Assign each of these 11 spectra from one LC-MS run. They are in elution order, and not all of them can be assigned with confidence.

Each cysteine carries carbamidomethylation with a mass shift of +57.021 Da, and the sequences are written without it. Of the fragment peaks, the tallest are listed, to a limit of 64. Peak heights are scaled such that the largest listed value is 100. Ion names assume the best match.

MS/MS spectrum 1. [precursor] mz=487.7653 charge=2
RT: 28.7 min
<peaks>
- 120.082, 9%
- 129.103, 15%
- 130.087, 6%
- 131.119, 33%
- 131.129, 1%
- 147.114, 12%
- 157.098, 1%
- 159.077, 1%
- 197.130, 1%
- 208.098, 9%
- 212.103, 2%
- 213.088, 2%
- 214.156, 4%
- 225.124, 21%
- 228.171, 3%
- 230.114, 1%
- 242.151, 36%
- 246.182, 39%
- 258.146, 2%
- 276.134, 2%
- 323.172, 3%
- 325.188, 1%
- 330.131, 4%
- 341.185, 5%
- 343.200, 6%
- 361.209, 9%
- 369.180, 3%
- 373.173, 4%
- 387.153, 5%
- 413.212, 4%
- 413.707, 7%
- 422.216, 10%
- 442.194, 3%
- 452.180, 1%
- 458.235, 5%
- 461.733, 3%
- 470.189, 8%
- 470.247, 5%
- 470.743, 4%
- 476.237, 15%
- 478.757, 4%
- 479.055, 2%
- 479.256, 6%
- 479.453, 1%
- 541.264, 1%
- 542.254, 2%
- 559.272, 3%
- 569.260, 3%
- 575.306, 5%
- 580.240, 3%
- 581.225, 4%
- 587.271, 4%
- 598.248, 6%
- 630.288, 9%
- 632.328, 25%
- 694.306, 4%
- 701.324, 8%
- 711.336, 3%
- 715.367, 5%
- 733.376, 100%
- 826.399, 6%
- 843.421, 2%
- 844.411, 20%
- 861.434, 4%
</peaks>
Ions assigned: y1 +K 147.114, y2 +V 246.182, y3 +D 361.209, y4 +D 476.237, y5 +V 575.306, y6 +G 632.328, y7 +T 733.376, y8 +Q 861.434, b2 +LQ 242.151, b3 +T 343.200, y1-H2O 129.103, y1-NH3 130.087, y2-H2O 228.171, y7-H2O 715.367, y8-H2O 843.421, y8-NH3 844.411, y8-H2O 2+ 422.216, b2-NH3 225.124, b3-H2O 325.188, b7-H2O 711.336, a2 214.156, p-H2O 2+ 478.757, internal GV 157.098, internal TG 159.077, internal QT-H2O 212.103, internal QT 230.114, internal TGV 258.146, internal VDD 330.131, internal TGVD 373.173, internal GVDD 387.153
Matches:
1. LQTGVDDVK (0.99)

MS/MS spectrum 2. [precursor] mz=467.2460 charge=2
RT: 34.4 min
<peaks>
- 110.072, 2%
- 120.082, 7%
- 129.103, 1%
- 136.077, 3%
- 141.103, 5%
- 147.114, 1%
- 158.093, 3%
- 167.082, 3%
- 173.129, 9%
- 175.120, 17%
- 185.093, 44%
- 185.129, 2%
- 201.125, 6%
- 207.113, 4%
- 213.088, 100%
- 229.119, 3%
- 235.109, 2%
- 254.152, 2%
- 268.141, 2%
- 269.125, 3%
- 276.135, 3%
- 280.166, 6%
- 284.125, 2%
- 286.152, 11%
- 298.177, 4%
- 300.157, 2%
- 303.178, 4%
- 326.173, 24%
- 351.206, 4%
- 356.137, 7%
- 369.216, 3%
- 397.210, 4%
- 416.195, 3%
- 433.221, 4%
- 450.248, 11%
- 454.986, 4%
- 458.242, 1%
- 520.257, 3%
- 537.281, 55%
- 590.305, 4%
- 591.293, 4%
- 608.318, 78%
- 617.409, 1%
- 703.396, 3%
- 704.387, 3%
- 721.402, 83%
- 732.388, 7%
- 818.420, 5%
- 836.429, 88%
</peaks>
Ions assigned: y1 +R 175.120, y2 +Q 303.178, y3 +F 450.248, y4 +S 537.281, y5 +A 608.318, y6 +L 721.402, y7 +D 836.429, b2 +PD 213.088, b3 +L 326.173, b4 +A 397.210, y1-NH3 158.093, y2-NH3 286.152, y3-NH3 433.221, y4-NH3 520.257, y5-H2O 590.305, y5-NH3 591.293, y6-H2O 703.396, y7-H2O 818.420, a2 185.093, a3 298.177, a4 369.216, p-H2O 2+ 458.242, internal LA 185.129, internal DL-CO 201.125, internal SF-CO 207.113, internal DL 229.119, internal SF 235.109, internal FQ 276.135, internal DLA 300.157, imm. F 120.082
Matches:
1. PDLASFQR (0.99)

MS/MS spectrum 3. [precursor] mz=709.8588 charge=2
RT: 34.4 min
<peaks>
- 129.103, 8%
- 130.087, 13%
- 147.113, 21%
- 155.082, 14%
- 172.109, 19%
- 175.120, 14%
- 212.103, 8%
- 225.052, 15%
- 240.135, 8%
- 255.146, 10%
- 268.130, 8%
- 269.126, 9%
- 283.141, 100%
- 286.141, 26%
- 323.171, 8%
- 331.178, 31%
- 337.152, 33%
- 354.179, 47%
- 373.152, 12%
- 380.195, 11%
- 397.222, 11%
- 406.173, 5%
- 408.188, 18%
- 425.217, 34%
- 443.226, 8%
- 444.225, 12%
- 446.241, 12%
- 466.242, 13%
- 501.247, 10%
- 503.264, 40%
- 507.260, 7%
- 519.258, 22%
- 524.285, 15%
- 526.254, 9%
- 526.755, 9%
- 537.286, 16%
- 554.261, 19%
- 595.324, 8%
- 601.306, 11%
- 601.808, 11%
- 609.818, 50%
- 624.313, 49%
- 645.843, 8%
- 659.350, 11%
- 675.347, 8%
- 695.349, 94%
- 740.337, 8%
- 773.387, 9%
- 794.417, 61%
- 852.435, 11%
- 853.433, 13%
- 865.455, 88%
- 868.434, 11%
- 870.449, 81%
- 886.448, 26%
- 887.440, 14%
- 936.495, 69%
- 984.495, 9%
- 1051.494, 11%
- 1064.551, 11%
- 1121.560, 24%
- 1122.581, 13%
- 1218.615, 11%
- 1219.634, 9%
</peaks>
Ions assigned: y1 +R 175.120, y3 +YQ 466.242, y4 +A 537.286, y5 +S 624.313, y6 +A 695.349, y7 +V 794.417, y8 +A 865.455, y9 +A 936.495, y10 +Q 1064.551, y11 +G 1121.560, y12 +P 1218.615, y12 2+ 609.818, b6 554.261, y12-NH3 2+ 601.306, b4-H2O 337.152, internal PG 155.082, internal PGQ 283.141, internal APGQ 354.179, internal PGQAA 425.217, internal PGQAAV 524.285, y12-NH3 2+ isotope 601.808
Matches:
1. (ac)-SAPGQAAVASAYQR (0.99)

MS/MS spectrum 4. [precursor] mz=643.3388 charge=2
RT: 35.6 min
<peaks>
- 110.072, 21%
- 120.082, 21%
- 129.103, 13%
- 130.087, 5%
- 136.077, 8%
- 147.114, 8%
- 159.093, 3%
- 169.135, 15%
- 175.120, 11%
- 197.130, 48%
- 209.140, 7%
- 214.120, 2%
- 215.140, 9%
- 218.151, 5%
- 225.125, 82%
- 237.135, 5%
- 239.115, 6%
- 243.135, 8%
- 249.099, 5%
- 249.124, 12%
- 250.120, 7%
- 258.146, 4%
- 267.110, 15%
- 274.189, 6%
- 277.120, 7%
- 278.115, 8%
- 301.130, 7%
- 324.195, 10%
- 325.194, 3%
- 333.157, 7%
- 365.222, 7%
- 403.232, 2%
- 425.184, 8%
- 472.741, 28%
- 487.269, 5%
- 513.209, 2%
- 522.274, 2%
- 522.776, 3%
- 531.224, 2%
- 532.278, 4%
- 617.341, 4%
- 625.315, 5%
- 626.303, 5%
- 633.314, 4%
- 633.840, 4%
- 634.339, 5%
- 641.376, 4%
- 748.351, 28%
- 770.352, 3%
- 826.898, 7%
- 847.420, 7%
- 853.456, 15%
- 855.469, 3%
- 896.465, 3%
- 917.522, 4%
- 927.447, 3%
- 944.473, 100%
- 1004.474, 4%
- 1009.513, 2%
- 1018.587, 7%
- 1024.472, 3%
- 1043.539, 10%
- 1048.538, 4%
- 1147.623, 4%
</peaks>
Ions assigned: y1 +R 175.120, y2 +V 274.189, y3 +E 403.232, y4 +E 532.278, y6 +SE 748.351, y7 +V 847.420, y8 +P 944.473, y8 2+ 472.741, y9 +V 1043.539, y9 2+ 522.274, b2 +(ac)-TV 243.135, y8-NH3 927.447, b2-H2O 225.125, b3-H2O 324.195, a2 215.140, p-H2O 2+ 634.339, internal VP-CO 169.135, internal VP 197.130
Matches:
1. (ac)-TVVPVSEEEVR (0.99)

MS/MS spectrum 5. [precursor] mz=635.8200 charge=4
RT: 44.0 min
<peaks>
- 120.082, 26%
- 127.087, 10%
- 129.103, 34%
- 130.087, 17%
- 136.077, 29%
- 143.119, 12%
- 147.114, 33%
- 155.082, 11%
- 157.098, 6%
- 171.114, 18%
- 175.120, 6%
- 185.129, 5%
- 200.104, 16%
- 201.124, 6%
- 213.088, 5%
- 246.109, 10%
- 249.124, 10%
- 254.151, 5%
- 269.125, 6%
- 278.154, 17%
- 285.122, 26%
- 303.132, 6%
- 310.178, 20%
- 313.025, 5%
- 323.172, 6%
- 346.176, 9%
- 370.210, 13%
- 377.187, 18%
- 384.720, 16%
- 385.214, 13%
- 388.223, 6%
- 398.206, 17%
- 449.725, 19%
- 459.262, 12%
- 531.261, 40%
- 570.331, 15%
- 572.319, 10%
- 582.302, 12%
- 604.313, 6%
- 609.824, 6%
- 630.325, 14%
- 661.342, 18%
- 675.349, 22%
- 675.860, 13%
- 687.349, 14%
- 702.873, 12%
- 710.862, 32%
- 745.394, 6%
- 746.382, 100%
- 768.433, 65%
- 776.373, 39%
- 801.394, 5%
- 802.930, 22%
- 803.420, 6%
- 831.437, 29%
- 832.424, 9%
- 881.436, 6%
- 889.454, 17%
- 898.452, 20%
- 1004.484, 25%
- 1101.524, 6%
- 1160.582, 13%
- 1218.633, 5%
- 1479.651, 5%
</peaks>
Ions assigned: y1 +K 147.114, y2 +M 278.154, y6 745.394, y10 1218.633, y10 2+ 609.824, y11 2+ +M 675.349, y12 2+ +A 710.862, y13 2+ +A 746.382, y14 2+ +I 802.930, y15 2+ +G 831.437, b18 2+ 898.452, y1-H2O 129.103, y1-NH3 130.087, y5-H2O 630.325, b18-H2O 2+ 889.454, a2 249.124, internal SGT 246.109, internal SGTG 303.132, internal TAKS 388.223, imm. Y 136.077
Matches:
1. (ac)-AYGTAKSGTGIAAMSVMRPEQIMK (0.90)

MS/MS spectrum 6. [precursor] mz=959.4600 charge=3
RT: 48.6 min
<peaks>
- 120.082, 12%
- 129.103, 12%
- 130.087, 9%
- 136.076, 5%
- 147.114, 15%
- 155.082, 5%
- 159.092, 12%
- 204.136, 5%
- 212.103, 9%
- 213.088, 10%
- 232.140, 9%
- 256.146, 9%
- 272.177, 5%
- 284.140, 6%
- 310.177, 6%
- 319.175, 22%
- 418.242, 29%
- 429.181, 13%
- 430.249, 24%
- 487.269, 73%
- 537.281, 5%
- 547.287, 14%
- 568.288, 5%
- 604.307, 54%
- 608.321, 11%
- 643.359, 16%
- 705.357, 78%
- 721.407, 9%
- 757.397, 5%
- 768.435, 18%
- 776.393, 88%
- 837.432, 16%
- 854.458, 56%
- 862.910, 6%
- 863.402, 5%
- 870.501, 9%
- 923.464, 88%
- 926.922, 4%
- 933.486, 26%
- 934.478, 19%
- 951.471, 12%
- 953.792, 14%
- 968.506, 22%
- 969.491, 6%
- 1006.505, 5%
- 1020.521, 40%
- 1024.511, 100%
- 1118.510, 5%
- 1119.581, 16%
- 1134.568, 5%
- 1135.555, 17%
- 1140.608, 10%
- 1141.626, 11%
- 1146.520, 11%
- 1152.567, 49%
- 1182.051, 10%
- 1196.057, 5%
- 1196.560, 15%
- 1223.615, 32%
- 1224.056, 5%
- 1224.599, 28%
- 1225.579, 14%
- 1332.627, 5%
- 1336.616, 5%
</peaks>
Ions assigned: y2 +GR 232.140, y3 +S 319.175, y4 +V 418.242, y5 +E 547.287, y6 +G 604.307, y7 +T 705.357, y8 +A 776.393, y9 +F 923.464, y10 +T 1024.511, y11 +Q 1152.567, y12 +A 1223.615, b11 1224.599, y10-H2O 1006.505, y11-H2O 1134.568, y11-NH3 1135.555, p-NH3 3+ 953.792, internal GP 155.082, internal NP 212.103, internal PN(deam) 213.088, internal PW-CO 256.146, internal PW 284.140, imm. F 120.082, imm. W 159.092
Matches:
1. CNPN(deam)GVGPWKLRCLAQTFATGEVSGR (0.55)
2. CN(deam)PNGVGPWKLRCLAQTFATGEVSGR (0.25)
3. CNPNGVGPWKLRCLAQTFATGEVSGR via the M+1 peak (0.10)

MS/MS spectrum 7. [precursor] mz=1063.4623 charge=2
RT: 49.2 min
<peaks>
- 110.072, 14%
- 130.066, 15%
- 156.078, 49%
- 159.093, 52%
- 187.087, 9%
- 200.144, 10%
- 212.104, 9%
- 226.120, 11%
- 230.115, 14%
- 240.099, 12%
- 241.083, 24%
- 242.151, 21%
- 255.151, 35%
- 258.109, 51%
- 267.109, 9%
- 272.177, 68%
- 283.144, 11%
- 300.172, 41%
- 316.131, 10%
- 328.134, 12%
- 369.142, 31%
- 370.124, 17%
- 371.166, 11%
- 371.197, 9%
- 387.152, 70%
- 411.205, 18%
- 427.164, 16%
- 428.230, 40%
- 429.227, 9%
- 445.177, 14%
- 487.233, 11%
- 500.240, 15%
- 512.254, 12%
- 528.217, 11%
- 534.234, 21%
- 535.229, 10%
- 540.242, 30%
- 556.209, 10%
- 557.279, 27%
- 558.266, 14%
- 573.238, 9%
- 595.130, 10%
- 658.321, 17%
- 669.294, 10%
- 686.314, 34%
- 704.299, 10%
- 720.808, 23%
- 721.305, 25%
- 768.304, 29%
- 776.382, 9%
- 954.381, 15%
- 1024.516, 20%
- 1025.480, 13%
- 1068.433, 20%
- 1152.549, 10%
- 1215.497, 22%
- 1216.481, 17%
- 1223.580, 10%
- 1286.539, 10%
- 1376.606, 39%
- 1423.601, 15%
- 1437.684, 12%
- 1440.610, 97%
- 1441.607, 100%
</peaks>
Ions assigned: y1 +H 156.078, y3 +SQ 371.166, y4 +Y 534.234, y6 +SM(ox) 768.304, y7 +W 954.381, y8 +N 1068.433, y9 +F 1215.497, y10 +A 1286.539, y12 +PG 1440.610, y12 2+ 720.808, b2 +WL 300.172, b3 +Q 428.230, b4 +E 557.279, b5 +E 686.314, y2-NH3 267.109, y6-CH4SO 704.299, y12-CH4SO 1376.606, b3-NH3 411.205, b4-NH3 540.242, b5-NH3 669.294, a2 272.177, a5 658.321, internal PGA 226.120, internal QE-CO 230.115, internal QE-H2O 240.099, internal LQ 242.151, internal QE 258.109, internal QEE-H2O 369.142, internal LQE 371.197, internal QEE 387.152, internal PGAFN 487.233, internal LQEE 500.240, internal FNWS 535.229, imm. H 110.072, imm. W 159.093, y12 2+ isotope 721.305, y12 isotope 1441.607
Matches:
1. WLQEEPGAFNWSM(ox)YSQH (0.99)

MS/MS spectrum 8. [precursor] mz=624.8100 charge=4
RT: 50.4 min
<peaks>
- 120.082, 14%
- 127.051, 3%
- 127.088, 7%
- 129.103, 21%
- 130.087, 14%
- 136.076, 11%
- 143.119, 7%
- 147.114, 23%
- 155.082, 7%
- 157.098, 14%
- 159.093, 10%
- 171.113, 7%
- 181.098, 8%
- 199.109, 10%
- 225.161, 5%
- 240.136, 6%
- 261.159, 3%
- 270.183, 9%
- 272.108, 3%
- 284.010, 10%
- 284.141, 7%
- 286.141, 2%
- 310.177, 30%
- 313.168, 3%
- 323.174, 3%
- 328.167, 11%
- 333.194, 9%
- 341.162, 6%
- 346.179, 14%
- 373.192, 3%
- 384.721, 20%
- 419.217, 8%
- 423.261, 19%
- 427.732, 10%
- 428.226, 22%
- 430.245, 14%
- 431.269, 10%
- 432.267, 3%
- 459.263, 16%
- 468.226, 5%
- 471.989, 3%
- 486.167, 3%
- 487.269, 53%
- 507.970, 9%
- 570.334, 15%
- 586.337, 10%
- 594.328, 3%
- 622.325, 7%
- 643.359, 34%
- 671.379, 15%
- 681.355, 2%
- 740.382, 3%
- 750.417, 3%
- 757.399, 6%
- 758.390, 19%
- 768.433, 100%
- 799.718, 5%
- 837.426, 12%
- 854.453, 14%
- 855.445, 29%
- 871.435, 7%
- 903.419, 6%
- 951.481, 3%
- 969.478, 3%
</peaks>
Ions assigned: y1 +K 147.114, y2 +W 333.194, y3 +P 430.245, y4 +G 487.269, y5 +V 586.337, y6 +G 643.359, y7 +N(deam) 758.390, y8 +P 855.445, y8 2+ 428.226, y9 +N 969.478, y1-H2O 129.103, y1-NH3 130.087, b2-NH3 2+ 127.088, internal GDL 286.141, internal GPW 341.162, imm. Y 136.076, imm. W 159.093
Matches:
1. LRNNYAPPRGDLCNPN(deam)GVGPWK (0.50)
2. LRNNYAPPRGDLCN(deam)PNGVGPWK (0.25)
3. LRN(deam)NYAPPRGDLCNPNGVGPWK (0.05)
4. LRNN(deam)YAPPRGDLCNPNGVGPWK (0.05)
The site of the modification is ambiguous.

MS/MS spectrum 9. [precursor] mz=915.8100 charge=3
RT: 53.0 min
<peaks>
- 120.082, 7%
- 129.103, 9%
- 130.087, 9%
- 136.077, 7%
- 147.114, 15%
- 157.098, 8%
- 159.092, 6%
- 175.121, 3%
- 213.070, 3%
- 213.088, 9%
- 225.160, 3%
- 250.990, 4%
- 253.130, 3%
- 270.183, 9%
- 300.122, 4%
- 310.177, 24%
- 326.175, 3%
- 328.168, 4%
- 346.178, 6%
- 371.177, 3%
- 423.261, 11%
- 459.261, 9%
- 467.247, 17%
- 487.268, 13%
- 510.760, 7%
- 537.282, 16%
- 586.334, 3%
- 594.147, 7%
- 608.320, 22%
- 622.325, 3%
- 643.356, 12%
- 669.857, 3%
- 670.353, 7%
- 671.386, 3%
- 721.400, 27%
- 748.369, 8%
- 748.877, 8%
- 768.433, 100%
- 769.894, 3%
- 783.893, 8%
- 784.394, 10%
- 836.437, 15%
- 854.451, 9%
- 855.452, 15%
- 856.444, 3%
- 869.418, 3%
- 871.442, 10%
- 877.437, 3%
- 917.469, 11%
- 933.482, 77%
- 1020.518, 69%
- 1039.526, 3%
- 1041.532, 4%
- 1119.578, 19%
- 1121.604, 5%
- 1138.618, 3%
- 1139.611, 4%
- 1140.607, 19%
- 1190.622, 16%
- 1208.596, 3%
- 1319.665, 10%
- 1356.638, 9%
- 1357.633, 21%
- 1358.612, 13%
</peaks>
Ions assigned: y1 +R 175.121, y4 +SFQ 537.282, y5 +A 608.320, y6 +L 721.400, y7 +D 836.437, y8 +P 933.482, y8 2+ 467.247, y9 +S 1020.518, y9 2+ 510.760, y10 +V 1119.578, y11 +A 1190.622, y12 +E 1319.665, internal SPD 300.122, internal PDL 326.175, imm. F 120.082
Matches:
1. APLPADALVSAFCLEAVSPDLASFQR (0.90)

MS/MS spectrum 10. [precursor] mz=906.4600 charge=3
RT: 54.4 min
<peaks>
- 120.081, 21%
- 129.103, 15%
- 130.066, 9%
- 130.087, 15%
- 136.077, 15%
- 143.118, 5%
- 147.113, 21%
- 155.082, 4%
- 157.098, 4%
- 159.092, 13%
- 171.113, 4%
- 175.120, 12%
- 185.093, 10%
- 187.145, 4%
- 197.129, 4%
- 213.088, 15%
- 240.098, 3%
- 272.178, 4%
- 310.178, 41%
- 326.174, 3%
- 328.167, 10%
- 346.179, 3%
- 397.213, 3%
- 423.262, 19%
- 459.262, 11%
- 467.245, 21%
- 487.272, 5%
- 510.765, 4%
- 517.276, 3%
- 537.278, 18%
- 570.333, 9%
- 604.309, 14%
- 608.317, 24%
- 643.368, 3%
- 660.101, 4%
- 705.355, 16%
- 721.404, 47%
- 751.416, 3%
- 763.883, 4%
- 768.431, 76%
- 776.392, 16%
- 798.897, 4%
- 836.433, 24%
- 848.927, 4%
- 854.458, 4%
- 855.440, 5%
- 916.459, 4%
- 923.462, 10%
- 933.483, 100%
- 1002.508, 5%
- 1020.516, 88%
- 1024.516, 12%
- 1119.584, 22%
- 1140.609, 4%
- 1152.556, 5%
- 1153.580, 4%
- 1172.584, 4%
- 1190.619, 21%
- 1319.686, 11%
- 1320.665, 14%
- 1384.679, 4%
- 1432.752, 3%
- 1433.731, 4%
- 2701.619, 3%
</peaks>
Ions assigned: y1 +R 175.120, y4 +SFQ 537.278, y5 +A 608.317, y6 +L 721.404, y7 +D 836.433, y8 +P 933.483, y8 2+ 467.245, y9 +S 1020.516, y9 2+ 510.765, y10 +V 1119.584, y11 +A 1190.619, y13 +LE 1432.752, y8-NH3 916.459, y9-H2O 1002.508, internal AV-CO 143.118, internal SP-CO 157.098, internal AV 171.113, internal SP 185.093, internal PD 213.088, internal PDL 326.174, internal LPAD 397.213, imm. F 120.081
Matches:
1. (carb)-PLPADALVSAFCLEAVSPDLASFQR (0.90)

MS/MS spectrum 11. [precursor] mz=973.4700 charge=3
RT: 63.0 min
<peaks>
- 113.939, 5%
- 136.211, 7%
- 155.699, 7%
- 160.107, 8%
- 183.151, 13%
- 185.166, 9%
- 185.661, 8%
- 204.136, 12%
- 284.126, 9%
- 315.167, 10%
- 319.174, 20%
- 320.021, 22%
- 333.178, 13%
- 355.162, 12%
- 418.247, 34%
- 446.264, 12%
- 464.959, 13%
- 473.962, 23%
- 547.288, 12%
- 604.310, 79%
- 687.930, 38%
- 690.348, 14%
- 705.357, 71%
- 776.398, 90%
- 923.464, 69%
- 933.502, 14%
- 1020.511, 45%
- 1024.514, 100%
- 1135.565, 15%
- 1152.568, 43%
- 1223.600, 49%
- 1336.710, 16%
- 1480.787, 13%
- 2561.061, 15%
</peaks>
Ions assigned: y3 +SGR 319.174, y4 +V 418.247, y5 +E 547.288, y6 +G 604.310, y7 +T 705.357, y8 +A 776.398, y9 +F 923.464, y10 +T 1024.514, y11 +Q 1152.568, y12 +A 1223.600, y13 +L 1336.710
Matches:
1. (carb)-CNPNGVGPWKLRCLAQTFATGEVSGR (0.90)

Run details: The sample derives from Homo sapiens. How were the ions fragmented? By HCD.